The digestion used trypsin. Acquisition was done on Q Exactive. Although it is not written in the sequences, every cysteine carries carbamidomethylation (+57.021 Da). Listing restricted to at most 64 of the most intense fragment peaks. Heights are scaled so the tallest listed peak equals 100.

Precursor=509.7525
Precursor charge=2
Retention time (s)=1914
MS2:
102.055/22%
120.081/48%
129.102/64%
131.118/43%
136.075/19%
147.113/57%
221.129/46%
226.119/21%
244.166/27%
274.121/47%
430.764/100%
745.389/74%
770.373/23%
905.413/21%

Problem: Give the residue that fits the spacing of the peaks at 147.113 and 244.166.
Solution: With a residue mass of 97.053, proline (P) matches the gap of 97.053.

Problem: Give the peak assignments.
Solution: 129.102: y1-H2O; 147.113: y1; 244.166: y2; 274.121: b2; 745.389: y6; 905.413: y7

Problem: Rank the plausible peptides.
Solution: LCVTDWPK
Est. probability: 99%

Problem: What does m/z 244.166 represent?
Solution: m/z 244.166 = y2; the last 2 residues (PK), charge 1+.

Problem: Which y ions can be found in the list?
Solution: y1, y2, y6 and y7.

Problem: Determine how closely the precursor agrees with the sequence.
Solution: The calculated m/z is 509.7550, so the error is -4.8 ppm.